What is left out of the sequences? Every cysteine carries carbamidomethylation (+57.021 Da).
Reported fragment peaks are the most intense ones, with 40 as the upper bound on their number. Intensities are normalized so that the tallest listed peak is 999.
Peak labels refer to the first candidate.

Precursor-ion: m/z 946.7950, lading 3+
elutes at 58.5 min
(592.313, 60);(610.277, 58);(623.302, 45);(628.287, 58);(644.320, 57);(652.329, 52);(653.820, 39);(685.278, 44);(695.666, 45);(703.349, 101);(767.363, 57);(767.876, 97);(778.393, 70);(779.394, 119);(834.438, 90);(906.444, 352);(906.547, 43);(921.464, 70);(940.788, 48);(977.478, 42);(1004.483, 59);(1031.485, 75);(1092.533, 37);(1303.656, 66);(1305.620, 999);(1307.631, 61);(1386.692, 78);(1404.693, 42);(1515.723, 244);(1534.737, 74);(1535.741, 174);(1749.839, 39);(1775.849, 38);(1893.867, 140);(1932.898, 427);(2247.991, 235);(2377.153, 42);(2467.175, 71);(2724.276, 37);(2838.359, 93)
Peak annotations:
1303.66 y11
652.33 y11 2+
1404.69 y12 +T
2377.15 y22
1535.74 b15
1386.69 y12-H2O
1515.72 y13-NH3
940.79 prec-H2O 3+
Candidates, best first:
1. NYLAPNSTASVSTQTVQSTQLPCNTR: 0.60
2. something else: 0.40
Neutral mass: 2837.363 Da

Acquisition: Protein digestion was performed with trypsin. Instrument used: timsTOF Pro.